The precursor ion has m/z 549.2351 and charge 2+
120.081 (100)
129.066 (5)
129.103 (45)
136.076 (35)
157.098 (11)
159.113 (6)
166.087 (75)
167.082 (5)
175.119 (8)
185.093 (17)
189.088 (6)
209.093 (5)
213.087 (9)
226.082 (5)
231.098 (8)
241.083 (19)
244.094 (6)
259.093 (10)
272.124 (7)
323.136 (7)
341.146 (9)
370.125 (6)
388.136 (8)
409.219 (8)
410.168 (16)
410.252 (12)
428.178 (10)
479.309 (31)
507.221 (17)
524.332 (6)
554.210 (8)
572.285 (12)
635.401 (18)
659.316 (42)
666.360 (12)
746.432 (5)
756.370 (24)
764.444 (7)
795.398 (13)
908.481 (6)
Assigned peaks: y1+ 166.087 | b2+ 259.093 | b3+ 388.136 | b2-H2O+ 241.083 | b3-H2O+ 370.125 | b5-H2O+ 554.210 | a2+ 231.098 | int PSS 272.124 | F immonium 120.081
Top hit: EEEPSSSSVF 90%
Mods: none; Elemental formula: C46H68N10O21; Error: -0.4 ppm; Explained intensity: 37%; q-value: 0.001; From protein: Amine oxidase [copper-containing] 3 (AOC3, Q16853); Residues: 639-648; Protein's organism: Homo sapiens; Measured neutral mass: 1096.456 Da; Order not fixed by the main ion series: P4-V9

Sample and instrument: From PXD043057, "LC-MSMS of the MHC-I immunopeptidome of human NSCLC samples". Species sampled: Homo sapiens. No protease step here; the peptides were measured undigested. Mass spectrometer: orbitrap.